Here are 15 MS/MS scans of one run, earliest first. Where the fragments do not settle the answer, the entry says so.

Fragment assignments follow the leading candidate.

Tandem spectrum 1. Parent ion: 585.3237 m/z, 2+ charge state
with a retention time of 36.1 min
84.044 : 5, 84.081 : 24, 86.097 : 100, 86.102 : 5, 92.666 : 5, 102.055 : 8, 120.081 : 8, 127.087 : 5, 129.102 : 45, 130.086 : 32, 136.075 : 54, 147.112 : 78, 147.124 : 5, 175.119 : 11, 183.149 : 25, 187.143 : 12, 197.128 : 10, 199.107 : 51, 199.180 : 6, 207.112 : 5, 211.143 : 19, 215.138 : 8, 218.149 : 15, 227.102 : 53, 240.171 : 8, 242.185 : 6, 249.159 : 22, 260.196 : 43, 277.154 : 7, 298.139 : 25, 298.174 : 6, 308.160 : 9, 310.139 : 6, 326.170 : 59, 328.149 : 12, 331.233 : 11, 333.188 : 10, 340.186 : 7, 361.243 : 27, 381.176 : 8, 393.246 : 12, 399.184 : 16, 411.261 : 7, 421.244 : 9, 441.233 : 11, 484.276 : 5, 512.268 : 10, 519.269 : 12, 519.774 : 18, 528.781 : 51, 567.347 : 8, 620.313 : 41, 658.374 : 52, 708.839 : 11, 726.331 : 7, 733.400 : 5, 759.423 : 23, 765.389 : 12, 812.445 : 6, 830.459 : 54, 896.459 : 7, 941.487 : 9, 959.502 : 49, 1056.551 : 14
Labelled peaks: -
Match: unknown

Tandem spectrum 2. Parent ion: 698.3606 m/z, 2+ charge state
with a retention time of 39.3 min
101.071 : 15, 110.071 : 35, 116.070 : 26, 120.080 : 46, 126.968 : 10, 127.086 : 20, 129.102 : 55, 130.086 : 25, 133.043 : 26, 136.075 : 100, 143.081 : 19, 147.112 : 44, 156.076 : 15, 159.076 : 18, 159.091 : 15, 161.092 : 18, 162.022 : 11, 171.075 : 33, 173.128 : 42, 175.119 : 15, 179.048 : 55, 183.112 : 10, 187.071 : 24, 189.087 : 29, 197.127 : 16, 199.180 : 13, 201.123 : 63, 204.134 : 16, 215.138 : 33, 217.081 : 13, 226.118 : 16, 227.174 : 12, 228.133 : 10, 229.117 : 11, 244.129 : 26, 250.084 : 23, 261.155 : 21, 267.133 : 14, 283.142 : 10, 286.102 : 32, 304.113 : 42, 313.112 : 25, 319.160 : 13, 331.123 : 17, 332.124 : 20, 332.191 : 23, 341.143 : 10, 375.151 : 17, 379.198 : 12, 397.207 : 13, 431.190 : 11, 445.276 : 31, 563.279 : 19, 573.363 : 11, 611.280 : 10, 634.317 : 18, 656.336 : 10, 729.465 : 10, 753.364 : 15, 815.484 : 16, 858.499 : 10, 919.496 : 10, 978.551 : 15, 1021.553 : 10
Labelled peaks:
m/z 147.112: y1 +K
m/z 261.155: y2 +N
m/z 332.191: y3 +A
m/z 445.276: y4 +I
m/z 729.465: y6 +LK[Carbamyl]
m/z 858.499: y7 +E
m/z 1021.553: y8 +Y
m/z 189.087: b2 +ST
m/z 304.113: b3 +D
m/z 375.151: b4 +A
m/z 129.102: y1-H2O
m/z 130.086: y1-NH3
m/z 244.129: y2-NH3
m/z 171.075: b2-H2O
m/z 286.102: b3-H2O
m/z 161.092: a2
m/z 136.075: immonium Y
Match: STDAYELK[Carbamyl]IANK
How sure: probable, 85%
Could also be: something else (unlikely, 15%)
Monoisotopic mass: 1394.7042 Da | Share of listed intensity explained: 37%

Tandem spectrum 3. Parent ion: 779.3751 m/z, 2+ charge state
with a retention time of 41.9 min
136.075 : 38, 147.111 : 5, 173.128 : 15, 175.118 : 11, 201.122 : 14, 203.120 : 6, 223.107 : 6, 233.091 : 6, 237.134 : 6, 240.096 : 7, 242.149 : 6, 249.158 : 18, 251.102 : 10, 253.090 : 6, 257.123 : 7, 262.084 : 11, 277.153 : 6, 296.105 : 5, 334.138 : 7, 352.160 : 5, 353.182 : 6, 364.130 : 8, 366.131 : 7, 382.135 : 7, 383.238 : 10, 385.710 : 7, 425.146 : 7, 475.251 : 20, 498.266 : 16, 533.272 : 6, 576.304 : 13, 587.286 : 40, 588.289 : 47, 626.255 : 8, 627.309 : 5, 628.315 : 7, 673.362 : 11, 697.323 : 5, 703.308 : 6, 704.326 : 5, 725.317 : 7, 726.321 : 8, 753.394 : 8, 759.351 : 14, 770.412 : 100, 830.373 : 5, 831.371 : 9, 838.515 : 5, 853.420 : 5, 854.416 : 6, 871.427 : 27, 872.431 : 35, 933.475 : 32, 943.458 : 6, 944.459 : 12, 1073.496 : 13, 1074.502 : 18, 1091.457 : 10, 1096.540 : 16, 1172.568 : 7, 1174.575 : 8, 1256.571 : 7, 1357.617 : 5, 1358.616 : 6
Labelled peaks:
m/z 175.118: y1 +R
m/z 576.304: y5
m/z 673.362: y6 +P
m/z 770.412: y7 +P
m/z 385.710: y7(2+)
m/z 933.475: y8 +Y
m/z 1096.540: y9 +Y
m/z 1256.571: y10 +C[Carbamidomethyl]
m/z 1357.617: y11 +T
m/z 201.122: b2 +SI
m/z 753.394: y7-NH3
m/z 173.128: a2
m/z 425.146: int(TC[Carbamidomethyl]Y)
m/z 136.075: immonium Y
m/z 1358.616: y11 iso1
Match: SITC[Carbamidomethyl]YYPPTSVNR
How sure: confident, 99%
Monoisotopic mass: 1556.7293 Da | Share of listed intensity explained: 36% | Protein match: Polymeric immunoglobulin receptor (PIGR, P01833)

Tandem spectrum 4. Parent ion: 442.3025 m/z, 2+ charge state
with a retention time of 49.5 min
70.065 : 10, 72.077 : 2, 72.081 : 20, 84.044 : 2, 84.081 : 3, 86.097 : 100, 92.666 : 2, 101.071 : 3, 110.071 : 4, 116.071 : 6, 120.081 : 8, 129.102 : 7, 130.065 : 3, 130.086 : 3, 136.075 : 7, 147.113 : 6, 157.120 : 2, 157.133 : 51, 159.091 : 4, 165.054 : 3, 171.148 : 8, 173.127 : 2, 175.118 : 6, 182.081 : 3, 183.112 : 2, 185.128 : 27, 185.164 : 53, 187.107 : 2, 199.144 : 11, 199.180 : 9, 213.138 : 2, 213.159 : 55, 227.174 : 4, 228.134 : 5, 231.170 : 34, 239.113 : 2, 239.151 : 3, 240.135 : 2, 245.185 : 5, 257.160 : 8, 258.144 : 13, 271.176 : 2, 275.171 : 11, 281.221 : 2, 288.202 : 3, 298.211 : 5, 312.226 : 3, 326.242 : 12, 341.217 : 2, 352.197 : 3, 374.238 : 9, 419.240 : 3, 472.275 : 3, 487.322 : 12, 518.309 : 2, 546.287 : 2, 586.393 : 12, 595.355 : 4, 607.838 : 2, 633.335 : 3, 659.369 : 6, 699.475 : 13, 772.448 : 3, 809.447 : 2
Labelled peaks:
m/z 147.113: y1 +K
m/z 275.171: y2 +Q
m/z 374.238: y3 +V
m/z 487.322: y4 +L
m/z 586.393: y5 +V
m/z 699.475: y6 +L
m/z 185.128: b2 +AL
m/z 298.211: b3 +L
m/z 129.102: y1-H2O
m/z 130.086: y1-NH3
m/z 257.160: y2-H2O
m/z 258.144: y2-NH3
m/z 157.133: a2
m/z 185.164: int(LV-CO)
m/z 199.180: int(LL-CO)
m/z 213.159: int(LV)
m/z 227.174: int(LL)
m/z 228.134: int(VQ)
m/z 312.226: int(VLV)
m/z 326.242: int(LLV)
m/z 341.217: int(LVQ)
m/z 72.081: immonium V
m/z 84.044: immonium Q-NH3
m/z 84.081: immonium K-NH3
m/z 86.097: immonium L/I
m/z 101.071: immonium Q
Match: ALLVLVQK
How sure: confident, 99%
Monoisotopic mass: 882.5902 Da | Share of listed intensity explained: 72% | Protein match: BPI fold-containing family B member 2 (BPIFB2, Q8N4F0)

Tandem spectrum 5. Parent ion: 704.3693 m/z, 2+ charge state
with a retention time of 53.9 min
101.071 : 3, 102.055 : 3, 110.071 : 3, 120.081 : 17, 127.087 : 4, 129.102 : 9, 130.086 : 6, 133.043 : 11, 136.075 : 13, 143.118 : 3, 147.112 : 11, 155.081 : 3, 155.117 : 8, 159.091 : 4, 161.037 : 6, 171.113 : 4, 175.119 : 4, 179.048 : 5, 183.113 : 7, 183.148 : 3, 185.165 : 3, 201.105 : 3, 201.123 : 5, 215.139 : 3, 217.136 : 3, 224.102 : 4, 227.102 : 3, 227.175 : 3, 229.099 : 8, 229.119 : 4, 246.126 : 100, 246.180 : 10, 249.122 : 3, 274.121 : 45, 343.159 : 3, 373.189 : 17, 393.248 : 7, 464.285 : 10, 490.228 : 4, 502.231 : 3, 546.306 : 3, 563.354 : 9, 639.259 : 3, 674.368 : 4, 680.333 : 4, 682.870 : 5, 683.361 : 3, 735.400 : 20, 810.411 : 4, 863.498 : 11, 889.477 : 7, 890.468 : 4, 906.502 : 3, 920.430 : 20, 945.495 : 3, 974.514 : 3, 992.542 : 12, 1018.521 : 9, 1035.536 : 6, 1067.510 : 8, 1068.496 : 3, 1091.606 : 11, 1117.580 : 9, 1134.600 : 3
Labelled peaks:
m/z 147.112: y1 +K
m/z 246.180: y2 +V
m/z 393.248: y3 +F
m/z 464.285: y4 +A
m/z 563.354: y5 +V
m/z 735.400: y7 +GD
m/z 906.502: y8 +K[Carbamyl]
m/z 1035.536: y9 +E
m/z 1134.600: y10 +V
m/z 274.121: b2 +C[Carbamidomethyl]L
m/z 373.189: b3 +V
m/z 502.231: b4 +E
m/z 129.102: y1-H2O
m/z 130.086: y1-NH3
m/z 889.477: y8-NH3
m/z 1018.521: y9-NH3
m/z 1117.580: y10-NH3
m/z 133.043: a1
m/z 246.126: a2
m/z 143.118: int(VA-CO)
m/z 171.113: int(VA)
m/z 201.123: int(VE-CO)
m/z 229.119: int(VE)
m/z 343.159: int(GDVA)
m/z 102.055: immonium E
m/z 120.081: immonium F
Match: C[Carbamidomethyl]LVEK[Carbamyl]GDVAFVK
How sure: probable, 90%
Monoisotopic mass: 1406.7228 Da | Share of listed intensity explained: 63%

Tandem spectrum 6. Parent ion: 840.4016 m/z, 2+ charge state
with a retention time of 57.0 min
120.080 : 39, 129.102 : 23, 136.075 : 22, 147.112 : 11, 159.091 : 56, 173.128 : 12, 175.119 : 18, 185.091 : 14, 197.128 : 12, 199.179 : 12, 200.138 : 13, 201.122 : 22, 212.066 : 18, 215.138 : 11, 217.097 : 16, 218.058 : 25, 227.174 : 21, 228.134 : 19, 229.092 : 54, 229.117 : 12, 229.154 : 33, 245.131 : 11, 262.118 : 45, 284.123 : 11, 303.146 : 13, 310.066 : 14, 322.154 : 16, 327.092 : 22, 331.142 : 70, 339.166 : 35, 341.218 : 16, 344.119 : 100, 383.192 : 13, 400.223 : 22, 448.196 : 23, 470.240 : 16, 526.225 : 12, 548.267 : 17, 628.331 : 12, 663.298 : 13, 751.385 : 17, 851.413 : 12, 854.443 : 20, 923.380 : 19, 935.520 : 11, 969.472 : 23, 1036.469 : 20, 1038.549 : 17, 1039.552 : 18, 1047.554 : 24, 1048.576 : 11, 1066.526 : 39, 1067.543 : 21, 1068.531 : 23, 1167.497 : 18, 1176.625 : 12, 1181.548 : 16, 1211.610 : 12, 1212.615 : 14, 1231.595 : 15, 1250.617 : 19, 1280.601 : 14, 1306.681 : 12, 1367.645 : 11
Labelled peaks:
m/z 147.112: y1 +K
m/z 548.267: y5
m/z 663.298: y6 +D
m/z 923.380: y8 +EM
m/z 1036.469: y9 +I
m/z 1167.497: y10 +M
m/z 1280.601: y11 +L
m/z 229.117: b2 +ID
m/z 400.223: b3 +K[Carbamyl]
m/z 129.102: y1-H2O
m/z 383.192: b3-NH3
m/z 201.122: a2
Match: IDK[Carbamyl]LMIEMDGTENK
How sure: possible, 40%
Could also be: something else (possible, 60%)

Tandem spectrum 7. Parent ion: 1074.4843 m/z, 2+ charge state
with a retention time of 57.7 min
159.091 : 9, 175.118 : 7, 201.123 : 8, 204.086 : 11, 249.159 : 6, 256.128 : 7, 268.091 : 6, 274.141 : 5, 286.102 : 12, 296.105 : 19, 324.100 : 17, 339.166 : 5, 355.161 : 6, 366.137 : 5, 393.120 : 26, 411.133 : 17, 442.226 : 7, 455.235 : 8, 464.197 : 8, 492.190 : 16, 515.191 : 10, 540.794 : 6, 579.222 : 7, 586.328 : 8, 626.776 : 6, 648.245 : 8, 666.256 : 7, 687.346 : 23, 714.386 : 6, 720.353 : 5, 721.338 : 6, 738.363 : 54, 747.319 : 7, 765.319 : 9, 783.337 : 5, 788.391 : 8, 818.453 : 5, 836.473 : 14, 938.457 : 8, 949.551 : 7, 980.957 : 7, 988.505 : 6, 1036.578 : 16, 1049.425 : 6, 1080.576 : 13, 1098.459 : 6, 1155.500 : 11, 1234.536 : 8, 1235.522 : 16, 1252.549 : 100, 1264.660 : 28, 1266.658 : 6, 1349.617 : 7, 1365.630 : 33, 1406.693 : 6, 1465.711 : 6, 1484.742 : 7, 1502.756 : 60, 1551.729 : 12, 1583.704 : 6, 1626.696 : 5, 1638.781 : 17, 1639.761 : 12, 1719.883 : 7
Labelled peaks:
m/z 455.235: y4
m/z 738.363: y6 +PW
m/z 938.457: y8 +AE
m/z 1098.459: y9 +C[Carbamidomethyl]
m/z 1155.500: y10 +G
m/z 1252.549: y11 +P
m/z 626.776: y11(2+)
m/z 1365.630: y12 +L
m/z 1551.729: y14 +SV
m/z 1638.781: y15 +S
m/z 324.100: b2 +C[Carbamidomethyl]Y
m/z 411.133: b3 +S
m/z 783.337: b7
m/z 721.338: y6-NH3
m/z 1234.536: y11-H2O
m/z 1235.522: y11-NH3
m/z 393.120: b3-H2O
m/z 492.190: b4-H2O
m/z 579.222: b5-H2O
m/z 666.256: b6-H2O
m/z 765.319: b7-H2O
m/z 296.105: a2
m/z 256.128: int(SVS-H2O)
m/z 274.141: int(SVS)
m/z 515.191: int(PGC[Carbamidomethyl]AE)
m/z 159.091: immonium W
Match: C[Carbamidomethyl]YSVSSVLPGC[Carbamidomethyl]AEPWNHGK
How sure: confident, 99%
Monoisotopic mass: 2146.9564 Da | Share of listed intensity explained: 54% | Protein match: Immunoglobulin heavy constant alpha 1 (IGHA1, P01876)

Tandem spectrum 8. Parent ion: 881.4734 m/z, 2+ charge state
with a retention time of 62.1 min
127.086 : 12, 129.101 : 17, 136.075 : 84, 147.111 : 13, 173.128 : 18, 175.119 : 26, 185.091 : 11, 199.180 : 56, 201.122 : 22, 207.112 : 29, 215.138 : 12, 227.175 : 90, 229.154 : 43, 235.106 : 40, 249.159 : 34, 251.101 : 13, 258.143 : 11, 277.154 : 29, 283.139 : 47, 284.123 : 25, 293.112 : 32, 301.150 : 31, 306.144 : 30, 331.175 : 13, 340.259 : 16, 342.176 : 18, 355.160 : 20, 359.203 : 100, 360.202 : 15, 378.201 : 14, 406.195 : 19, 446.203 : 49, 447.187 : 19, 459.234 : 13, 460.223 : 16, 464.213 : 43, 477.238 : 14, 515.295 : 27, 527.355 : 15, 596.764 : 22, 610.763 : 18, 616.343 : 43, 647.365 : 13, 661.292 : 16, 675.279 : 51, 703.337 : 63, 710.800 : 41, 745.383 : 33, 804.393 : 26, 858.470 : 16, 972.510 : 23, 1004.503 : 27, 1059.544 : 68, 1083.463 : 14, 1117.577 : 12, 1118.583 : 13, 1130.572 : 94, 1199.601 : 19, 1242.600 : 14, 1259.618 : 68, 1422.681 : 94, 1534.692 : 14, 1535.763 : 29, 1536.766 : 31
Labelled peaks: -
Match: no confident match

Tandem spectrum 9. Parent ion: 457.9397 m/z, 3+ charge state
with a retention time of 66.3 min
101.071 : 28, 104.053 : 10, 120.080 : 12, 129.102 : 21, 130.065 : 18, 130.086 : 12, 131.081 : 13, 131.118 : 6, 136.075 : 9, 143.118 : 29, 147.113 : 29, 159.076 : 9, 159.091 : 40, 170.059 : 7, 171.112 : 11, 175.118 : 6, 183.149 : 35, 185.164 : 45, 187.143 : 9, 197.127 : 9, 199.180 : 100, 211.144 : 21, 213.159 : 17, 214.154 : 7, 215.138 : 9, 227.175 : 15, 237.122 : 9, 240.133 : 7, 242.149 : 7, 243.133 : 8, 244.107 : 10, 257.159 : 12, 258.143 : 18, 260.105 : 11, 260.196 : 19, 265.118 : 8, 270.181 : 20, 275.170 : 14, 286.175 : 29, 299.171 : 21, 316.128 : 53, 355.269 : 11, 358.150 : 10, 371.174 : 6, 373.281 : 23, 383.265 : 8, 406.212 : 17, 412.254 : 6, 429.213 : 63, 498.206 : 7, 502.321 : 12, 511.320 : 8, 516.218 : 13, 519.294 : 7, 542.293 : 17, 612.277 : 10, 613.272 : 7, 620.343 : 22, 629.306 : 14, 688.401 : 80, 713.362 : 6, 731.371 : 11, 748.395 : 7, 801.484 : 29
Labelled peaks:
m/z 147.113: y1 +K
m/z 275.170: y2 +Q
m/z 406.212: y3 +M
m/z 519.294: y4 +L
m/z 620.343: y5 +T
m/z 748.395: y6 +Q
m/z 213.159: b2 +LV
m/z 270.181: b3 +G
m/z 383.265: b4 +I
m/z 511.320: b5 +Q
m/z 129.102: y1-H2O
m/z 130.086: y1-NH3
m/z 257.159: y2-H2O
m/z 258.143: y2-NH3
m/z 731.371: y6-NH3
m/z 185.164: a2
m/z 355.269: a4
m/z 299.171: int(GIQ)
m/z 412.254: int(GIQI)
m/z 101.071: immonium Q
m/z 104.053: immonium M
Match: LVGIQIQTLMQK
How sure: confident, 99%
Monoisotopic mass: 1370.7956 Da | Share of listed intensity explained: 29% | Protein match: Transcobalamin-1 (TCN1, P20061)

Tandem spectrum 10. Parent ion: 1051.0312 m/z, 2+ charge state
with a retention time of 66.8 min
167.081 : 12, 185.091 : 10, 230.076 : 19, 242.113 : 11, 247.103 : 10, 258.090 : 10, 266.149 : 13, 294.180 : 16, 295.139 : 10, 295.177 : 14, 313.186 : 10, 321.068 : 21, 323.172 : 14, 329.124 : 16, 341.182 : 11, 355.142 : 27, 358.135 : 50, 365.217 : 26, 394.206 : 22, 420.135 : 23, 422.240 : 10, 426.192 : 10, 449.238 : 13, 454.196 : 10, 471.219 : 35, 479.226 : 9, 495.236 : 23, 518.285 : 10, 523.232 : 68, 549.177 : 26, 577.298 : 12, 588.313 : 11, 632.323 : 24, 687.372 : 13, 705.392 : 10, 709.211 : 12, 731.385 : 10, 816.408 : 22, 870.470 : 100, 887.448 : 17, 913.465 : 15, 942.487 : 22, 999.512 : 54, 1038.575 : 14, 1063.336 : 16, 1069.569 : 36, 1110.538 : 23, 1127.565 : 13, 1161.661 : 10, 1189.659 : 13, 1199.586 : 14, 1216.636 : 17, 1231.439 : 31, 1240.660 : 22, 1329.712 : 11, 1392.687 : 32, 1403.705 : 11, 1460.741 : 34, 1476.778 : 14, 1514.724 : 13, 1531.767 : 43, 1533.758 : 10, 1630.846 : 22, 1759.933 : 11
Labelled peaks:
m/z 518.285: y4
m/z 632.323: y5 +N
m/z 731.385: y6 +V
m/z 942.487: y8 +PN
m/z 999.512: y9 +G
m/z 1127.565: y10 +Q
m/z 1240.660: y11 +L
m/z 1403.705: y12 +Y
m/z 1460.741: y13 +G
m/z 1531.767: y14 +A
m/z 1630.846: y15 +V
m/z 230.076: b2 +NN[Deamidated]
m/z 358.135: b3 +Q
m/z 471.219: b4 +L
m/z 1110.538: y10-NH3
m/z 1514.724: y14-NH3
m/z 454.196: b4-NH3
Match: NN[Deamidated]QLVAGYLQGPNVNLEEK
How sure: likely, 70%
Could also be: N[Deamidated]NQLVAGYLQGPNVNLEEK (unlikely, 30%)
Positional isomers that this scan does not fully resolve.
Protein match: Interleukin-1 receptor antagonist protein (IL1RN, P18510)

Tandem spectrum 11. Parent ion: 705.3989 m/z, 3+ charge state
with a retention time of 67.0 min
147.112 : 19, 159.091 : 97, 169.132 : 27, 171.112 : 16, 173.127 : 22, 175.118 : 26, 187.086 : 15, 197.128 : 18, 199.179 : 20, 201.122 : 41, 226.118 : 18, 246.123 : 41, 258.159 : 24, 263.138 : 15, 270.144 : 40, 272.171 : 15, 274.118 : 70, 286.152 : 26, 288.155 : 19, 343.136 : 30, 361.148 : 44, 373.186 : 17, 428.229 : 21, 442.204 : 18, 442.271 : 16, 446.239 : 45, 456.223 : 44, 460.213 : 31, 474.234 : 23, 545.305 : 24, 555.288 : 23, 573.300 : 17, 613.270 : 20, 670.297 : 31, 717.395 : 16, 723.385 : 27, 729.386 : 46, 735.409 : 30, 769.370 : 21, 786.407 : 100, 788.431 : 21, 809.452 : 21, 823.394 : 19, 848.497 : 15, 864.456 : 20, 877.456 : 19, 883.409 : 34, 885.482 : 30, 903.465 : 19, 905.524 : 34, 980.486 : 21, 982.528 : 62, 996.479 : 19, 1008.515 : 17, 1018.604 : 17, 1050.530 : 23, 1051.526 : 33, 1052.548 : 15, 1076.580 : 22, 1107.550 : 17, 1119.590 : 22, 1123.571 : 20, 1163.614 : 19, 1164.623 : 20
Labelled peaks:
m/z 175.118: y1 +R
m/z 729.386: y6
m/z 786.407: y7 +G
m/z 885.482: y8 +V
m/z 982.528: y9 +P
m/z 735.409: b7
m/z 848.497: b8 +I
m/z 905.524: b9 +G
m/z 1018.604: b10 +L
m/z 769.370: y7-NH3
m/z 788.431: y15-H2O(2+)
m/z 717.395: b7-H2O
Match: NVHLGTLIGLNPVGPESQIR
How sure: probable, 90%
Monoisotopic mass: 2113.1644 Da | Share of listed intensity explained: 24% | Protein match: BPI fold-containing family B member 2 (BPIFB2, Q8N4F0)

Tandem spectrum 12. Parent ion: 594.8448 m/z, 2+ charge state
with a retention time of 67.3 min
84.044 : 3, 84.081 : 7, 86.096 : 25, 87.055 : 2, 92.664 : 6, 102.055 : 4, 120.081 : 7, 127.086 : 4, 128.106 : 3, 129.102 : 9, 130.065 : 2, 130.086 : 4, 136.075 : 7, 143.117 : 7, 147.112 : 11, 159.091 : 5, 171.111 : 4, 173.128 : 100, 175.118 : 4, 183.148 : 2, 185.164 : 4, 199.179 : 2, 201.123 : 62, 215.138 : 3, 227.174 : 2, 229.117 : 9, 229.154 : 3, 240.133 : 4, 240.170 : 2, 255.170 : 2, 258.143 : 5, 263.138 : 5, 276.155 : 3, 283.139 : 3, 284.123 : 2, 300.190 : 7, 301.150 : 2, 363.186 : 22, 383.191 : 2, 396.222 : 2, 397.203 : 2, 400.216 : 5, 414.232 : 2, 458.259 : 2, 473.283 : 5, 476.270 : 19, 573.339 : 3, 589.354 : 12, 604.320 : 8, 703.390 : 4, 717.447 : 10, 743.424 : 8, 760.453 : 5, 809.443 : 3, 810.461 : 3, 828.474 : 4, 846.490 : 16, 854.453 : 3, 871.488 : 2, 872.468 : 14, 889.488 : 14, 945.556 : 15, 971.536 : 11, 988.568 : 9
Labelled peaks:
m/z 147.112: y1 +K
m/z 276.155: y2 +E
m/z 363.186: y3 +S
m/z 476.270: y4 +L
m/z 589.354: y5 +I
m/z 760.453: y6 +K[Carbamyl]
m/z 889.488: y7 +E
m/z 988.568: y8 +V
m/z 201.123: b2 +SL
m/z 300.190: b3 +V
m/z 129.102: y1-H2O
m/z 130.086: y1-NH3
m/z 258.143: y2-H2O
m/z 458.259: y4-H2O
m/z 743.424: y6-NH3
m/z 871.488: y7-H2O
m/z 872.468: y7-NH3
m/z 971.536: y8-NH3
m/z 173.128: a2
m/z 199.179: int(IL-CO)
m/z 227.174: int(IL)
m/z 229.117: int(VE)
m/z 283.139: int(EK[Carbamyl]-H2O)
m/z 301.150: int(EK[Carbamyl])
m/z 396.222: int(EK[Carbamyl]I-H2O)
m/z 400.216: int(VEK[Carbamyl])
m/z 414.232: int(EK[Carbamyl]I)
m/z 84.044: immonium E-H2O
m/z 84.081: immonium K-NH3
m/z 86.096: immonium L/I
m/z 102.055: immonium E
Match: SLVEK[Carbamyl]ILSEK
How sure: probable, 90%
Monoisotopic mass: 1187.6762 Da | Share of listed intensity explained: 71% | Protein match: Transcobalamin-1 (TCN1, P20061)

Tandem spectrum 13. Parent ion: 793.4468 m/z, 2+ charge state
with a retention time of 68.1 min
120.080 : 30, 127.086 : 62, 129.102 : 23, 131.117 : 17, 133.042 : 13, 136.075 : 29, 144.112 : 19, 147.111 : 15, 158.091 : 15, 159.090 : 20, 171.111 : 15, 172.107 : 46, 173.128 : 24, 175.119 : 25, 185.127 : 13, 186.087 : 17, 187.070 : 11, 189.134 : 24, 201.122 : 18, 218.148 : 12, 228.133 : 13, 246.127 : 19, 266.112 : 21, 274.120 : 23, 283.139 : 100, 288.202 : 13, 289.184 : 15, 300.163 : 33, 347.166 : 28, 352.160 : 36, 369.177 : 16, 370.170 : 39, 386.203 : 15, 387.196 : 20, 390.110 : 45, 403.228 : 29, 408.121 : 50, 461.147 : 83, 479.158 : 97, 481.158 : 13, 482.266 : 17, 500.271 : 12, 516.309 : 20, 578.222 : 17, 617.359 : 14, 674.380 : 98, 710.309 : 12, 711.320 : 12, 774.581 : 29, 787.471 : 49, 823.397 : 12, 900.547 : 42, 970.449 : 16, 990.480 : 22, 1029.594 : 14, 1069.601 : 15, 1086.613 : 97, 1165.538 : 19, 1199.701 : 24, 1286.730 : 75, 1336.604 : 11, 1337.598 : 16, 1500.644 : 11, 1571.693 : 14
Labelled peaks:
m/z 147.111: y1 +K
m/z 218.148: y2 +A
m/z 289.184: y3 +A
m/z 403.228: y4 +N
m/z 516.309: y5 +L
m/z 617.359: y6 +T
m/z 674.380: y7 +G
m/z 787.471: y8 +I
m/z 900.547: y9 +L
m/z 1029.594: y10 +E
m/z 1086.613: y11 +G
m/z 1199.701: y12 +L
m/z 1286.730: y13 +S
m/z 300.163: b2 +K[Carbamyl]Q
m/z 387.196: b3 +S
m/z 129.102: y1-H2O
m/z 201.122: y2-NH3
m/z 386.203: y4-NH3
m/z 1069.601: y11-NH3
m/z 283.139: b2-NH3
m/z 370.170: b3-NH3
m/z 482.266: b4-H2O
m/z 144.112: a1
m/z 158.091: int(NA-CO)
m/z 171.111: int(LG)
m/z 186.087: int(NA)
m/z 187.070: int(GE)
m/z 228.133: int(LN)
Match: K[Carbamyl]QSLGELIGTLNAAK
How sure: possible, 50%
Could also be: [Carbamyl]-KQSLGELIGTLNAAK (possible, 40%)
Positional isomers that this scan does not fully resolve.
Protein match: Triosephosphate isomerase (TPI1, P60174)

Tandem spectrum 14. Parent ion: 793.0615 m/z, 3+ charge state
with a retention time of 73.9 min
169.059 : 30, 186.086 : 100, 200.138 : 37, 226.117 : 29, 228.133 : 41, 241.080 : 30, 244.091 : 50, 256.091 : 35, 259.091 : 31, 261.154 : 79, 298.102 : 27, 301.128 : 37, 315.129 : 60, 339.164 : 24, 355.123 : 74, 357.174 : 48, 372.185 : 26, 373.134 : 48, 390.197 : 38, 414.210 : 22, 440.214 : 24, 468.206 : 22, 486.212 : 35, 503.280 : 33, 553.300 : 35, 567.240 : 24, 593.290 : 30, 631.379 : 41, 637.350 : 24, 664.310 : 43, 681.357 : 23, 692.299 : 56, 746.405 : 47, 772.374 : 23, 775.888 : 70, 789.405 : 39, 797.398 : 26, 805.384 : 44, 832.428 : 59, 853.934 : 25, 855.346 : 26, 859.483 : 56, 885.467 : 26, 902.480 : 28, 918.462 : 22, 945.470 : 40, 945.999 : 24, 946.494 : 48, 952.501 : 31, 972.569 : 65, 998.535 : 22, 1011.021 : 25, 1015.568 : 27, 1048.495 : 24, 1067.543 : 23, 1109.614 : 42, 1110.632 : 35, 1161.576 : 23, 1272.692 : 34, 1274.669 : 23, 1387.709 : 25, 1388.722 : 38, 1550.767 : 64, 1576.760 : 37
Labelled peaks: -
Match: unknown

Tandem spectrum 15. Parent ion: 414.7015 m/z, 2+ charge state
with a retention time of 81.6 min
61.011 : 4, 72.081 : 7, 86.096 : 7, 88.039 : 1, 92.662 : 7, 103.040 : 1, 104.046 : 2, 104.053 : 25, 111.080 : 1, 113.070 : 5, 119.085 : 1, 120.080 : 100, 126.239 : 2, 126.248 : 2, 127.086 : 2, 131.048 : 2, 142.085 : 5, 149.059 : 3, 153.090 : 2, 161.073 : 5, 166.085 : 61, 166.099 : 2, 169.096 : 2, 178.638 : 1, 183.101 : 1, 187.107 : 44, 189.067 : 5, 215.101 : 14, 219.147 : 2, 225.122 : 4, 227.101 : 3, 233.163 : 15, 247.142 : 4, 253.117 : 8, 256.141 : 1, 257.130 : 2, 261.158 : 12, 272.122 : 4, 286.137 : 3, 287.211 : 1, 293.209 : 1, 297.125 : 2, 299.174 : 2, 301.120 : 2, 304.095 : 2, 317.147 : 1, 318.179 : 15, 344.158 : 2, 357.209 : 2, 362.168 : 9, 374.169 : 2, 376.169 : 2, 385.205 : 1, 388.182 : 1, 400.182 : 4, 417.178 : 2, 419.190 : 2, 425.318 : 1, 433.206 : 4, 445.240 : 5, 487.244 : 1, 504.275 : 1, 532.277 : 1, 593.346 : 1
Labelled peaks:
m/z 166.085: y1 +F
m/z 297.125: y2 +M
m/z 215.101: b2 +DV
m/z 362.168: b3 +F
m/z 532.277: b5 +LG
m/z 344.158: b3-H2O
m/z 88.039: a1
m/z 187.107: a2
m/z 161.073: int(GM-CO)
m/z 189.067: int(GM)
m/z 219.147: int(VF-CO)
m/z 233.163: int(FL-CO)
m/z 247.142: int(VF)
m/z 261.158: int(FL)
m/z 318.179: int(FLG)
m/z 72.081: immonium V
m/z 86.096: immonium L/I
m/z 104.053: immonium M
m/z 120.080: immonium F
Match: DVFLGMF
How sure: likely, 65%
Could also be: something else (unlikely, 35%)

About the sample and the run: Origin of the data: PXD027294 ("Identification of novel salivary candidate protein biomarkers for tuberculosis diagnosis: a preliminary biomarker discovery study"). The biological material was derived from Homo sapiens. Sample conditions: material: saliva. Digested with trypsin. MS/MS on Q Exactive, fragmentation by HCD.